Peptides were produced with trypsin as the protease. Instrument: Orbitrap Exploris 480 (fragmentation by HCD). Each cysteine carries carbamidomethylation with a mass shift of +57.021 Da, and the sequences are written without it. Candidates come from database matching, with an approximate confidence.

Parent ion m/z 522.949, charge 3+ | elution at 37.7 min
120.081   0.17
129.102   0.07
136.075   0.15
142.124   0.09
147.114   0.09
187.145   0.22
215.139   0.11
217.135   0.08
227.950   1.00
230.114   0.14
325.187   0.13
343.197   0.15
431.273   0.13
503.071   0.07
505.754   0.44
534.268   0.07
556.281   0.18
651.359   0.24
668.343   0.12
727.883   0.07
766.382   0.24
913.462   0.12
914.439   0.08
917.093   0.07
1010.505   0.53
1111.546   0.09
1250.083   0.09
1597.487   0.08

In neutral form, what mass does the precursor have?
1565.825 Da, from (m/z − 1.00728) × 3.

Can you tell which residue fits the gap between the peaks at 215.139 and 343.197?
The gap amounts to 128.058; the matching residue is glutamine (Q) at residue mass 128.059.

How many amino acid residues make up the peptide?
A total of 14 residues.

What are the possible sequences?
ITQLTPFN(deam)GYAGRK
Estimated probability: 99%

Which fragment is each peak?
* 1010.51 = y9
* 505.75 = y9^2
* 651.36 = y6
* 766.38 = y7
* 187.15 = a2
* 556.28 = y10^2
* 120.08 = F immonium
* 136.08 = Y immonium
* 343.20 = b3
* 230.11 = TQ internal
* 325.19 = b3-H2O
* 431.27 = y4
* 913.46 = y8
* 668.34 = y12-NH3^2
* 215.14 = b2
* 147.11 = y1
* 1111.55 = y10
* 129.10 = y1-H2O